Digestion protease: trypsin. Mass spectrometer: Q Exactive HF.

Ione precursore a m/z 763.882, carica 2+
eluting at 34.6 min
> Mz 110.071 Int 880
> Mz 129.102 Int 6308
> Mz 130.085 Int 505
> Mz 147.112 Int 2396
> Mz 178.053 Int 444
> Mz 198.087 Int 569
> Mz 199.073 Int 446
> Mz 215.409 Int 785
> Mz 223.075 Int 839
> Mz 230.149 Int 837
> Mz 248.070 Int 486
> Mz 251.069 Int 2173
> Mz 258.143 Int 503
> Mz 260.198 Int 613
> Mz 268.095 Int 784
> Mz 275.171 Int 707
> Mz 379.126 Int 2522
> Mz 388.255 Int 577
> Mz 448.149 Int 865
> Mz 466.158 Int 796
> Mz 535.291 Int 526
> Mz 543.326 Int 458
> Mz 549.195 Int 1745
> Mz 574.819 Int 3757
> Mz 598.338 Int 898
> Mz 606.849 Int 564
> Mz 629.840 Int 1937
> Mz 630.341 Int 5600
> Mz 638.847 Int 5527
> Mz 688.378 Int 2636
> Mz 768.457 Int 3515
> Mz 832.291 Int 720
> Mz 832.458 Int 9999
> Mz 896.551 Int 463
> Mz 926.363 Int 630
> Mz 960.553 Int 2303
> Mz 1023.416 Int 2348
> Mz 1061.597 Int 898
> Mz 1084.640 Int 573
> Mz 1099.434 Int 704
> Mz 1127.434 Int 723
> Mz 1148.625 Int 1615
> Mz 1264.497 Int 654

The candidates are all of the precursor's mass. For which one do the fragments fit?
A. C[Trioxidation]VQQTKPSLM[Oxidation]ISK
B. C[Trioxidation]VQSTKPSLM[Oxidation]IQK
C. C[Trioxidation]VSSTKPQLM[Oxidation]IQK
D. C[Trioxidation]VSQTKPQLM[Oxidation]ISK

C[Trioxidation]VQSTKPSLM[Oxidation]IQK, candidate B.

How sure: 0.90
Marked peaks: y7 (832.458), y1-H2O (129.102), y11-NH3 2+ (630.341), y11 2+ (638.847), y10 2+ (574.819), y7-CH4SO (768.457), y12 2+ (688.378), b3 (379.126), y1 (147.112), y8 (960.553), b2 (251.069), y11-H2O 2+ (629.840), b5-H2O (549.195), y10 (1148.625), y9 (1061.597), b4-H2O (448.149), a2 (223.075), internal-TK (230.149), b4 (466.158), y2 (275.171), y3 (388.255), y10-CH4SO (1084.640), y11-CH4SO 2+ (606.849), y4 (535.291), y1-NH3 (130.085), y2-NH3 (258.143), y8-CH4SO (896.551)